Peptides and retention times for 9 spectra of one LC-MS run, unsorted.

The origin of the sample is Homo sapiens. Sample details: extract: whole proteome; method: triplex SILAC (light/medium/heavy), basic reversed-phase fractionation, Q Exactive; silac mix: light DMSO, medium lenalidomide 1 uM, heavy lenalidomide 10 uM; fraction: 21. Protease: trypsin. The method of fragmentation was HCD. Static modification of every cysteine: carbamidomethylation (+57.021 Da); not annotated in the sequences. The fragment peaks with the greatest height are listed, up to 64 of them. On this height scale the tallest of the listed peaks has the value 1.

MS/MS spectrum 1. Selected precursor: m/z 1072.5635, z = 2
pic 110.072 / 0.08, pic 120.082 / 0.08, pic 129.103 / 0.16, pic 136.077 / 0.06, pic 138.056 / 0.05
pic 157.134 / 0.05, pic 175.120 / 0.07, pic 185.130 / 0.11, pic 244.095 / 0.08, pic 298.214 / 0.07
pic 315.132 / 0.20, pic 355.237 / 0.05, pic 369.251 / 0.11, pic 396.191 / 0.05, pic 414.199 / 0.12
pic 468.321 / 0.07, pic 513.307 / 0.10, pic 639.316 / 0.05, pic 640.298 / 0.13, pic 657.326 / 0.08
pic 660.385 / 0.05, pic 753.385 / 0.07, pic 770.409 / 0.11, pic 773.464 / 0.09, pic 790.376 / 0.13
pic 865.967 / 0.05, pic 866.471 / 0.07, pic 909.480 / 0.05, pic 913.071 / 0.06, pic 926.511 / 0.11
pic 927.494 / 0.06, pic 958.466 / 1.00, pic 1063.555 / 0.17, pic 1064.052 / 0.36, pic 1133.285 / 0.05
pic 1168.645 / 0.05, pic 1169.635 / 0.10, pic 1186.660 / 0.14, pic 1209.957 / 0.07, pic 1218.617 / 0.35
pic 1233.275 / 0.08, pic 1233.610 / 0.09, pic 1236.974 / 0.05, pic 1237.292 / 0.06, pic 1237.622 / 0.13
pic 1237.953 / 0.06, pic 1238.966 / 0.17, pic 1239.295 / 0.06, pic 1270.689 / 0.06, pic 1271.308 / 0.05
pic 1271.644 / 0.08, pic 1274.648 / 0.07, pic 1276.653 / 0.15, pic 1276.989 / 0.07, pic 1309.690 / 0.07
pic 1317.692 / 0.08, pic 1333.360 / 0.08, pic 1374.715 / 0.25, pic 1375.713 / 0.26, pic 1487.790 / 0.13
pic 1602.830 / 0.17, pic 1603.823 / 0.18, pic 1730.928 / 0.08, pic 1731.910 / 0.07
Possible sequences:
1. QDAVKDLGVFIPAPMAQGMR [99%]
Peaks accounted for: 175.120 y(1)+; 790.376 y(7)+; 958.466 y(9)+; 1218.617 y(11)+; 1317.692 y(12)+; 1374.715 y(13)+; 1487.790 y(14)+; 1602.830 y(15)+; 1730.928 y(16)+; 865.967 y(16)++; 244.095 b(2)+; 315.132 b(3)+; 414.199 b(4)+; 657.326 b(6)+; 770.409 b(7)+; 926.511 b(9)+; 1186.660 b(11)+; 396.191 b(4)-H2O+; 639.316 b(6)-H2O+; 640.298 b(6)-NH3+; 753.385 b(7)-NH3+; 909.480 b(9)-NH3+; 1168.645 b(11)-H2O+; 1169.635 b(11)-NH3+; 1063.555 parent-H2O++; 1064.052 parent-NH3++; 120.082 immonium F; 866.471 y(16)++ isotope; 1375.713 y(13)+ isotope; 1603.823 y(15)+ isotope
RT (min): 80.2

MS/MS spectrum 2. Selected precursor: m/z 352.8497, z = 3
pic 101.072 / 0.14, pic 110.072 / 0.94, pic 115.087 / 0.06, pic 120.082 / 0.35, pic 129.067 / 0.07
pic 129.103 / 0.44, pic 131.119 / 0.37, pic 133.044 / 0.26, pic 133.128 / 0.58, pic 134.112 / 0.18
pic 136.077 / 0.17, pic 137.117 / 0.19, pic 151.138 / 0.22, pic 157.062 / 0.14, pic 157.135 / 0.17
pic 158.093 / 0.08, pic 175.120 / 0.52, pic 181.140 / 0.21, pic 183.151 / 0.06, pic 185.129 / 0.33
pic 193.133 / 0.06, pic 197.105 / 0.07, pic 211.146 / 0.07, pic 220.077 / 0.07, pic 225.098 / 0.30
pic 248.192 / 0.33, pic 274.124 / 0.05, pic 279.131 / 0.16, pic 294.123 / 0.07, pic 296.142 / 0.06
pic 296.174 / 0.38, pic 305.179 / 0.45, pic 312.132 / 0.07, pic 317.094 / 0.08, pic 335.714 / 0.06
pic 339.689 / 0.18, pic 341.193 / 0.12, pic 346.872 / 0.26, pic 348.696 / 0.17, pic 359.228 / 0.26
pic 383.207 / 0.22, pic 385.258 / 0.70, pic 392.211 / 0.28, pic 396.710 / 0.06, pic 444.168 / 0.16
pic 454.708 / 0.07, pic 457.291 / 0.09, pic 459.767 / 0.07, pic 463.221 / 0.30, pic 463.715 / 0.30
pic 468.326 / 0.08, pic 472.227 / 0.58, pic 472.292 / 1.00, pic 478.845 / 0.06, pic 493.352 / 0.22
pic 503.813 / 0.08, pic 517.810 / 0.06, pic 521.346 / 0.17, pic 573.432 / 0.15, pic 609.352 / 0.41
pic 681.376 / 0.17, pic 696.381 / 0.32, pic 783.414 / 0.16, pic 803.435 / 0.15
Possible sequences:
1. LCSSHSPLR [99%]
Peaks accounted for: 175.120 y(1)+; 385.258 y(3)+; 193.133 y(3)++; 472.292 y(4)+; 609.352 y(5)+; 305.179 y(5)++; 696.381 y(6)+; 348.696 y(6)++; 783.414 y(7)+; 392.211 y(7)++; 472.227 y(8)++; 274.124 b(2)+; 158.093 y(1)-NH3+; 296.174 y(5)-H2O++; 339.689 y(6)-H2O++; 383.207 y(7)-H2O++; 463.221 y(8)-H2O++; 463.715 y(8)-NH3++; 183.151 internal PL-CO; 197.105 internal SH-CO; 211.146 internal PL; 225.098 internal SH; 294.123 internal SSH-H2O; 312.132 internal SSH; 110.072 immonium H; 133.044 immonium C(cam)
RT (min): 17.0

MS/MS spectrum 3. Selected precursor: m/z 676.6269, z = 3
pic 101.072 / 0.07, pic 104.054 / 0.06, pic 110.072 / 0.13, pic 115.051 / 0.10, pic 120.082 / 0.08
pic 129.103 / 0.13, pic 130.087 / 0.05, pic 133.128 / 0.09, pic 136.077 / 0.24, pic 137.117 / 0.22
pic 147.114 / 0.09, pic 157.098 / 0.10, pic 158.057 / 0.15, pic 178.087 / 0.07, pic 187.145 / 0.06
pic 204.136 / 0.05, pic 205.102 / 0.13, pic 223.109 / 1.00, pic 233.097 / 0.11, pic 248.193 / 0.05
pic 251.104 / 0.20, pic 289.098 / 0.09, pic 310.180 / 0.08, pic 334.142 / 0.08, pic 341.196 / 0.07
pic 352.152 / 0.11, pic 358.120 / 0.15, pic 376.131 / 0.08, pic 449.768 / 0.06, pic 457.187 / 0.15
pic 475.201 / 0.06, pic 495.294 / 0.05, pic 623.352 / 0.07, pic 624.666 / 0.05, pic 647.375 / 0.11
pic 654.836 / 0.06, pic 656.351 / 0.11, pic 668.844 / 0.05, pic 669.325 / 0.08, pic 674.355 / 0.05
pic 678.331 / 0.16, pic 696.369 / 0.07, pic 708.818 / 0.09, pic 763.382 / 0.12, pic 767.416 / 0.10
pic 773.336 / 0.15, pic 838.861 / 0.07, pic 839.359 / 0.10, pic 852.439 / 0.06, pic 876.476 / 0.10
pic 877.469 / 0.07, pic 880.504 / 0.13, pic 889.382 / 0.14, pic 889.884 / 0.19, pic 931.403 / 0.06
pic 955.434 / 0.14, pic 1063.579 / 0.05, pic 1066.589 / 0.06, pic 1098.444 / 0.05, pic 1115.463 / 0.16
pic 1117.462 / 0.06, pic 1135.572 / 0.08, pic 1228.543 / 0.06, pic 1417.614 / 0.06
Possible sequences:
1. SYTMESTLCGCDQGKYK [99%]
Peaks accounted for: 147.114 y(1)+; 310.180 y(2)+; 495.294 y(4)+; 623.352 y(5)+; 955.434 y(8)+; 1115.463 y(9)+; 1228.543 y(10)+; 708.818 y(12)++; 773.336 y(13)++; 838.861 y(14)++; 889.382 y(15)++; 251.104 b(2)+; 352.152 b(3)+; 129.103 y(1)-H2O+; 130.087 y(1)-NH3+; 1098.444 y(9)-NH3+; 233.097 b(2)-H2O+; 334.142 b(3)-H2O+; 223.109 a(2)+; 101.072 immonium Q; 104.054 immonium M; 136.077 immonium Y; 839.359 y(14)++ isotope; 889.884 y(15)++ isotope
RT (min): 37.7

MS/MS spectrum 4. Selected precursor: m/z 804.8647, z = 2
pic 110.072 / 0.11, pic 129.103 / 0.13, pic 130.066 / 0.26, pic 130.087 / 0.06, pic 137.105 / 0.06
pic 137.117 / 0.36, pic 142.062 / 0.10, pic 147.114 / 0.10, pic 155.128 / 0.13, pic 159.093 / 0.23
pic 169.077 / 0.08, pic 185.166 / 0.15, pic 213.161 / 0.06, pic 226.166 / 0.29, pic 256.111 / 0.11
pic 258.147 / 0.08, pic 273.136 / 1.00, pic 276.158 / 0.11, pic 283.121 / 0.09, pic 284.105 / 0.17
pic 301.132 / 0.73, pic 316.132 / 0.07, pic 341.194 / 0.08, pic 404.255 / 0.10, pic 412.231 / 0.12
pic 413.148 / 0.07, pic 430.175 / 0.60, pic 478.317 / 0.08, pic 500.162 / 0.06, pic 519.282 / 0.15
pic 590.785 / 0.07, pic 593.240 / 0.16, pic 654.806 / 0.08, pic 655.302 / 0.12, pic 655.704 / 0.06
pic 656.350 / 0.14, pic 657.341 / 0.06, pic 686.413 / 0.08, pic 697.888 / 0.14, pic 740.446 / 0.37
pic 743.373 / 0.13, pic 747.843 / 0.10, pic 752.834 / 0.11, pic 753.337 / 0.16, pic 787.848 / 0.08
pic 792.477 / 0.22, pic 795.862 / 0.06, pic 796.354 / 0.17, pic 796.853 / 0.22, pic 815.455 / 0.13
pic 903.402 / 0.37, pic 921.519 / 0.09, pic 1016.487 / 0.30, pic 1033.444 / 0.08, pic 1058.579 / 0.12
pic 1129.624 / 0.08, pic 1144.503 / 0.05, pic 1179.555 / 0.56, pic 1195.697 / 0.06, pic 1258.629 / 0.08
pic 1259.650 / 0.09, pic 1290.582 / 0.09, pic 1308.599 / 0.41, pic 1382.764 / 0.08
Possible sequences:
1. NWEYICSHDKEK [99%]
Peaks accounted for: 147.114 y(1)+; 276.158 y(2)+; 404.255 y(3)+; 519.282 y(4)+; 743.373 y(6)+; 903.402 y(7)+; 1016.487 y(8)+; 1179.555 y(9)+; 1308.599 y(10)+; 654.806 y(10)++; 747.843 y(11)++; 301.132 b(2)+; 430.175 b(3)+; 593.240 b(4)+; 129.103 y(1)-H2O+; 130.087 y(1)-NH3+; 258.147 y(2)-H2O+; 1290.582 y(10)-H2O+; 283.121 b(2)-H2O+; 284.105 b(2)-NH3+; 413.148 b(3)-NH3+; 273.136 a(2)+; 795.862 parent-H2O++; 796.354 parent-NH3++; 316.132 internal WE; 500.162 internal CSHD; 110.072 immonium H; 159.093 immonium W; 655.302 y(10)++ isotope; 796.853 parent-NH3++ isotope
RT (min): 26.7

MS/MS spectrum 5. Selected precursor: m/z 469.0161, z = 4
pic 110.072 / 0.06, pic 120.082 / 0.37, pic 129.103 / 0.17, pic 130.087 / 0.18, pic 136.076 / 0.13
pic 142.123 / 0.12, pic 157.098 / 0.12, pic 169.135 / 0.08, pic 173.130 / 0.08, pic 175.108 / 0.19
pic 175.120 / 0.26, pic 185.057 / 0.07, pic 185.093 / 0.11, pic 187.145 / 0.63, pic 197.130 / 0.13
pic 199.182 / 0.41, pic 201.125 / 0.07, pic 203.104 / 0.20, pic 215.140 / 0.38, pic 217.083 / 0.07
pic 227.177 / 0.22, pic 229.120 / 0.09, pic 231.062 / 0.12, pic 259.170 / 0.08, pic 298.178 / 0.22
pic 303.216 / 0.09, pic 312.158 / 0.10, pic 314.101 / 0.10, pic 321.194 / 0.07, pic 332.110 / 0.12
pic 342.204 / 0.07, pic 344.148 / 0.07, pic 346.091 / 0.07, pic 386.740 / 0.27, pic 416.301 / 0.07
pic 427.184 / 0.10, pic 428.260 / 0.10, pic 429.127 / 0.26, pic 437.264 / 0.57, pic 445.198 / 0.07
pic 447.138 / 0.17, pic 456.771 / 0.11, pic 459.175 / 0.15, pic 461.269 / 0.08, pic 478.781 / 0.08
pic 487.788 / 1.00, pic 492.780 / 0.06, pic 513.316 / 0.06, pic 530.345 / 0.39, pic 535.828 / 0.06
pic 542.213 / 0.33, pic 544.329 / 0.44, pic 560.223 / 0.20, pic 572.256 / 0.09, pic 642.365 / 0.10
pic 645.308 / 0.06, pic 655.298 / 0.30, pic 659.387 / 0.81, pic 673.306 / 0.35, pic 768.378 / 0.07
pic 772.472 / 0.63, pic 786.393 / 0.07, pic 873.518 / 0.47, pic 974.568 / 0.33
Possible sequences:
1. ILDDDTIITTLENLKR [99%]
Peaks accounted for: 175.120 y(1)+; 303.216 y(2)+; 416.301 y(3)+; 530.345 y(4)+; 659.387 y(5)+; 772.472 y(6)+; 386.740 y(6)++; 873.518 y(7)+; 437.264 y(7)++; 974.568 y(8)+; 487.788 y(8)++; 544.329 y(9)++; 227.177 b(2)+; 342.204 b(3)+; 572.256 b(5)+; 673.306 b(6)+; 786.393 b(7)+; 513.316 y(4)-NH3+; 642.365 y(5)-NH3+; 321.194 y(5)-H2O++; 428.260 y(7)-H2O++; 478.781 y(8)-H2O++; 655.298 b(6)-H2O+; 768.378 b(7)-H2O+; 199.182 a(2)+; 645.308 a(6)+; 175.108 internal TT-CO; 185.093 internal TT-H2O; 187.145 internal TI-CO; 197.130 internal TI-H2O; 201.125 internal LD-CO; 203.104 internal TT; 215.140 internal TI; 217.083 internal DT; 229.120 internal LD; 231.062 internal DD; 314.101 internal DDT-H2O; 332.110 internal DDT; 344.148 internal LDD; 346.091 internal DDD; 445.198 internal DDTI; 447.138 internal DDDT; 459.175 internal LDDD
RT (min): 87.0

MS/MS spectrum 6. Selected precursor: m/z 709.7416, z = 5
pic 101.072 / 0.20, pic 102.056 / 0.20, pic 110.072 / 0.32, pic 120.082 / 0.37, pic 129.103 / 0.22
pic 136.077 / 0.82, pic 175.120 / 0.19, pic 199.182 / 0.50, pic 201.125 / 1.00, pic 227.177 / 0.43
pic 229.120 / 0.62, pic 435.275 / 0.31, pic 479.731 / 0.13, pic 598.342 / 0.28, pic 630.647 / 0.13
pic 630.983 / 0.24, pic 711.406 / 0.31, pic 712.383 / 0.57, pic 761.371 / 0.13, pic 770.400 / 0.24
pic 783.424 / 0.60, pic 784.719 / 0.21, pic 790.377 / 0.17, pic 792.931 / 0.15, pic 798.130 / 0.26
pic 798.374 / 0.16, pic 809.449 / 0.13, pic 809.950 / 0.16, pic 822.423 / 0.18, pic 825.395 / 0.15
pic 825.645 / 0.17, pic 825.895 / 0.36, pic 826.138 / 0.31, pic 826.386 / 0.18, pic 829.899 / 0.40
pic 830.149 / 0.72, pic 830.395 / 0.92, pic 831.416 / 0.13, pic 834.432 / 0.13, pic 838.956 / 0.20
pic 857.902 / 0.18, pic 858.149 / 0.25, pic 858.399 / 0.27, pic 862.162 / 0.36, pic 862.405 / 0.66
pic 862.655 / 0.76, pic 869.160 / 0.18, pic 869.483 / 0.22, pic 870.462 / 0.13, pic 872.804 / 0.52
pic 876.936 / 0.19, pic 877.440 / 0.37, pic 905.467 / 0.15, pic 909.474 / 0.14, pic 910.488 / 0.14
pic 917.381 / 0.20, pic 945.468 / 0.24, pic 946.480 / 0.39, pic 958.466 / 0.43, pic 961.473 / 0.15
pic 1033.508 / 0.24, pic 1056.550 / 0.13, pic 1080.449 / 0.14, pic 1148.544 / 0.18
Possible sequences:
1. VEQCRDEYLADLYHFVTKEDSYANYFIR [99%]
Peaks accounted for: 175.120 y(1)+; 435.275 y(3)+; 598.342 y(4)+; 712.383 y(5)+; 783.424 y(6)+; 946.480 y(7)+; 1033.508 y(8)+; 1148.544 y(9)+; 876.936 y(14)++; 945.468 y(15)++; 630.647 y(15)+++; 784.719 y(19)+++; 822.423 y(20)+++; 229.120 b(2)+; 917.381 b(7)+; 1080.449 b(8)+; 201.125 a(2)+; 101.072 immonium Q; 102.056 immonium E; 110.072 immonium H; 120.082 immonium F; 136.077 immonium Y; 630.983 y(15)+++ isotope; 877.440 y(14)++ isotope
RT (min): 93.9

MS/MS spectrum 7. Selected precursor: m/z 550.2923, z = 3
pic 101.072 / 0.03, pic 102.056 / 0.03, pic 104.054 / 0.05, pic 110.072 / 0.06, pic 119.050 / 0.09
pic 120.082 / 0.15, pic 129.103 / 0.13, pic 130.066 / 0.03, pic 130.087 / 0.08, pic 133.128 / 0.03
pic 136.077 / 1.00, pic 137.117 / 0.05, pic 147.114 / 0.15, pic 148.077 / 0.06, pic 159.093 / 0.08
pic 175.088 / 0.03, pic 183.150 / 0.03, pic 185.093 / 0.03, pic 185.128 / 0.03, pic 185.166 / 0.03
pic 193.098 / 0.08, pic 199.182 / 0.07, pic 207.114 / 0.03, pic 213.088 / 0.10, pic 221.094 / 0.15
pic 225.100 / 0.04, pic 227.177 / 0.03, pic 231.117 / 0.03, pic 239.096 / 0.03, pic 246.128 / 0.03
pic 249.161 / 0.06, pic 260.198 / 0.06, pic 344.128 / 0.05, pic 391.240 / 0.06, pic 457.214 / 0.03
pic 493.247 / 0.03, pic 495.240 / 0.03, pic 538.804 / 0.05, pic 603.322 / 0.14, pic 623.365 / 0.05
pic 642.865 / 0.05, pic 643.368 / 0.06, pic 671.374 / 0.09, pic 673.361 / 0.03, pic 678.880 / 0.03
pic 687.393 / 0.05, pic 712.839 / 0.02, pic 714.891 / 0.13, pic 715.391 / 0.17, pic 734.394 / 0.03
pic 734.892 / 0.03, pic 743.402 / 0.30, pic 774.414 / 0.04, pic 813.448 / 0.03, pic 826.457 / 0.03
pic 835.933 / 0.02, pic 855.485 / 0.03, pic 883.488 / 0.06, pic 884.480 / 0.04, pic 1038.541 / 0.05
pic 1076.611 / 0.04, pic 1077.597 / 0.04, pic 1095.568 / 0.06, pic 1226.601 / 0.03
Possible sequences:
1. YGSGPARFPLPDMLK [99%]
Peaks accounted for: 147.114 y(1)+; 260.198 y(2)+; 391.240 y(3)+; 603.322 y(5)+; 642.865 y(11)++; 671.374 y(12)++; 714.891 y(13)++; 743.402 y(14)++; 221.094 b(2)+; 129.103 y(1)-H2O+; 130.087 y(1)-NH3+; 734.394 y(14)-H2O++; 734.892 y(14)-NH3++; 193.098 a(2)+; 185.093 internal PD-CO; 213.088 internal PD; 344.128 internal PDM; 457.214 internal LPDM; 104.054 immonium M; 120.082 immonium F; 136.077 immonium Y; 643.368 y(11)++ isotope; 715.391 y(13)++ isotope
RT (min): 68.1

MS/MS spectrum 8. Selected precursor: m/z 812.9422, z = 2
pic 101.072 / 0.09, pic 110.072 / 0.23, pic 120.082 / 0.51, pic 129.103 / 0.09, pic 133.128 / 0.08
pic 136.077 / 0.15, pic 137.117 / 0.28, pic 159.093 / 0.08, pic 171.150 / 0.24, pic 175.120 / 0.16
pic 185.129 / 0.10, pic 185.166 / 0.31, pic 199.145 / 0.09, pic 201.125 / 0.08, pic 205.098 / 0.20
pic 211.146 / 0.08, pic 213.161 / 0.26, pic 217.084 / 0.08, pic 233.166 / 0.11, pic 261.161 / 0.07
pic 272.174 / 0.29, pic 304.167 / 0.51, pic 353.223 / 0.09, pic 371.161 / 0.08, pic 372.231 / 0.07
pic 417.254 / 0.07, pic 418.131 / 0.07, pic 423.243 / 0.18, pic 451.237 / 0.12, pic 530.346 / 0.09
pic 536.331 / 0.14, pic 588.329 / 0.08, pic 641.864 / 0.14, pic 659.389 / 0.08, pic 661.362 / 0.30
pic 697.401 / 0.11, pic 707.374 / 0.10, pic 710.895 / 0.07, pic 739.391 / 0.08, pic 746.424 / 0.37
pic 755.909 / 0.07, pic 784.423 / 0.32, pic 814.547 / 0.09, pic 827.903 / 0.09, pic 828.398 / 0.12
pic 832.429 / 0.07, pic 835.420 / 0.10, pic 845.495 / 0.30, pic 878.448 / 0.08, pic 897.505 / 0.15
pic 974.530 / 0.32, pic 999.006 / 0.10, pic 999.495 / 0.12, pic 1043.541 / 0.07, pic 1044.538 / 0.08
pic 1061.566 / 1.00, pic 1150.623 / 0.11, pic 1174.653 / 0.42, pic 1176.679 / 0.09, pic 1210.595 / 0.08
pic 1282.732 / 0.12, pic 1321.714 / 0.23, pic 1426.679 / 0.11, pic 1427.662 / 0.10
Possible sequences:
1. FGVFLSEVSENKLR [99%]
Peaks accounted for: 175.120 y(1)+; 530.346 y(4)+; 659.389 y(5)+; 746.424 y(6)+; 845.495 y(7)+; 423.243 y(7)++; 974.530 y(8)+; 1061.566 y(9)+; 1174.653 y(10)+; 1321.714 y(11)+; 661.362 y(11)++; 710.895 y(12)++; 205.098 b(2)+; 304.167 b(3)+; 451.237 b(4)+; 1043.541 y(9)-H2O+; 1044.538 y(9)-NH3+; 201.125 internal LS; 217.084 internal SE; 233.166 internal FL-CO; 261.161 internal FL; 417.254 internal GVFL; 120.082 immonium F
RT (min): 64.8

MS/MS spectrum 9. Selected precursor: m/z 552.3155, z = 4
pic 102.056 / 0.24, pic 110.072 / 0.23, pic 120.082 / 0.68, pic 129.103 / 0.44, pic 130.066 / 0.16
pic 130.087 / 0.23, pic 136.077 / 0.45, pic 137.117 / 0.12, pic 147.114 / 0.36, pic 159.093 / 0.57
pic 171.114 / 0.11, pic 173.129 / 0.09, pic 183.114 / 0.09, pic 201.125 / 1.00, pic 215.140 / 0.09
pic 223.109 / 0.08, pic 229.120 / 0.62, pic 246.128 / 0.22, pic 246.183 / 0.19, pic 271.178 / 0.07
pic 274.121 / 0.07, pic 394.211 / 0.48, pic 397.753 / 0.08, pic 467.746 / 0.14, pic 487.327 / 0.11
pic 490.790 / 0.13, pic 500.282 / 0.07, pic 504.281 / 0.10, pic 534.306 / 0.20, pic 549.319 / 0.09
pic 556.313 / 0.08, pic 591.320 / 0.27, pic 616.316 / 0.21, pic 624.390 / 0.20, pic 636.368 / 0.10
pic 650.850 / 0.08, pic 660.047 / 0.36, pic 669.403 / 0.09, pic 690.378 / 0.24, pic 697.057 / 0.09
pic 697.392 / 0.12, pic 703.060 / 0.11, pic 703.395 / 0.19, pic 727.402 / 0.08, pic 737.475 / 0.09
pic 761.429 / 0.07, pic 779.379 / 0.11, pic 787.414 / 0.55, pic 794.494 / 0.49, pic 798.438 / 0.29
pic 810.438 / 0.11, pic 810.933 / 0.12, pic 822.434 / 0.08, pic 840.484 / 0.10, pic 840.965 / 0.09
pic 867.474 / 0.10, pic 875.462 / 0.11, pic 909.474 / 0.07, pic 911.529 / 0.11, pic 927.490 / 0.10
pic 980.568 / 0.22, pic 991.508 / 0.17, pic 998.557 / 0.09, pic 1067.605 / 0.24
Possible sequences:
1. VEAGGLKELEISWGLHQIVK [99%]
Peaks accounted for: 147.114 y(1)+; 246.183 y(2)+; 487.327 y(4)+; 624.390 y(5)+; 737.475 y(6)+; 794.494 y(7)+; 397.753 y(7)++; 980.568 y(8)+; 490.790 y(8)++; 1067.605 y(9)+; 534.306 y(9)++; 840.484 y(14)++; 636.368 y(17)+++; 660.047 y(18)+++; 703.060 y(19)+++; 229.120 b(2)+; 129.103 y(1)-H2O+; 130.087 y(1)-NH3+; 703.395 y(12)-NH3++; 201.125 a(2)+; 171.114 internal GL; 246.128 internal SW-CO; 274.121 internal SW; 102.056 immonium E; 110.072 immonium H; 159.093 immonium W
RT (min): 76.0